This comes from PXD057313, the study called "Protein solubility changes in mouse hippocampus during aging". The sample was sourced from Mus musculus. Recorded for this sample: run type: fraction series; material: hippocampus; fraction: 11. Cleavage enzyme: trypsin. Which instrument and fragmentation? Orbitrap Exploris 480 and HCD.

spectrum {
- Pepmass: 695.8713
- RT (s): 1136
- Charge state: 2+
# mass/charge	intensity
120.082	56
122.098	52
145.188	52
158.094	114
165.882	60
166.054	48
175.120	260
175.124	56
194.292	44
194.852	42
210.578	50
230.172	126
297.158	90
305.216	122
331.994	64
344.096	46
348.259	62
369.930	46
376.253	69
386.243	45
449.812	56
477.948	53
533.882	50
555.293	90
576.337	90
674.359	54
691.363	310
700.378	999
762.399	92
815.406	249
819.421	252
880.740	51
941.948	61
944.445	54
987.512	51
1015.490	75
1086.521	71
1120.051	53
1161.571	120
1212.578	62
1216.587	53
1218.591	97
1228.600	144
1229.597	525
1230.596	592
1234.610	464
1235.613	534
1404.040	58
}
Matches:
- [+304.2071]-AAEDAGPAQTR	99%
Mods: a TMTpro tag on the N-terminus | Molecular formula: C51[13C]7H96N16[15N]2O21 | Matched intensity: 43% | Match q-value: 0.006 | Source protein: RRM domain-containing protein (Hnrnpll, Q3UXJ3) | Location: 55-65 | Organism: Mus musculus | Measured neutral mass: 1389.728 Da | Stretches of unproven order: P7-A8, Q9-T10
Matched peaks: 175.120 (y1+), 700.378 (y7+), 815.406 (y8+), 944.445 (y9+), 1015.490 (y10+), 376.253 (b1+), 576.337 (b3+), 691.363 (b4+), 762.399 (b5+), 819.421 (b6+), 987.512 (b8+), 158.094 (y1-NH3+), 555.293 (y5-NH3+), 348.259 (a1+), 297.158 (internal PAQ), 305.216 (whole tag)